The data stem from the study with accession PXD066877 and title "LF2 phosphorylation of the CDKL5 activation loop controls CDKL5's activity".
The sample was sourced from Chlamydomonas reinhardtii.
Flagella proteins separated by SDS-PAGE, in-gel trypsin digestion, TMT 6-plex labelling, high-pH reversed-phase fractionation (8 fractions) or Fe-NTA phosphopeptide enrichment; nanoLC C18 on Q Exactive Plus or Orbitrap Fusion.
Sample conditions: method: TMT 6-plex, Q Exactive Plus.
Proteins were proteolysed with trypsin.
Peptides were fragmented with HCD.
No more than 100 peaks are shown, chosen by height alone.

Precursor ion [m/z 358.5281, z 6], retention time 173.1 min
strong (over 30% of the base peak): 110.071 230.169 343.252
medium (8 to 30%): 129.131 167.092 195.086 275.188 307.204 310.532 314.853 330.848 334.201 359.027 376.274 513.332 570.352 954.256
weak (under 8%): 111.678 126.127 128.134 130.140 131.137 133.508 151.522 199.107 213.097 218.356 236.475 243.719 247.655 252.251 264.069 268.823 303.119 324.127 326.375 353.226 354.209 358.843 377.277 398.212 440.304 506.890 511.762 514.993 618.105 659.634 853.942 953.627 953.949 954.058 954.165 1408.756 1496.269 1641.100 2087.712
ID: [TMT6plex]-LPHIRT[Phospho]PEDAHGHK[TMT6plex]
How sure: almost certain
Molecular formula: C86[13C]8H151N26[15N]2O27P | Calculated mass: 2145.1250 Da | Matched intensity: 55% | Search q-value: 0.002 | Species: Chlamydomonas reinhardtii | Neutral mass: 2145.125 Da | Order not fixed by the main ion series: H3-P7, E8-A10
Assigned peaks: 110.071 -> immonium H, 343.252 -> b1, 230.169 -> intact tag, 129.131 -> tag reporter, 376.274 -> y1, 513.332 -> y2, 570.352 -> y3, 167.092 -> internal HG-CO, 195.086 -> internal HG, 130.140 -> tag reporter, 440.304 -> b2, 354.209 -> y4²⁺, 131.137 -> tag reporter, 236.475 -> y4³⁺, 511.762 -> y7²⁺, 377.277 -> y1 iso1, 126.127 -> tag reporter, 128.134 -> tag reporter, 324.127 -> internal DAH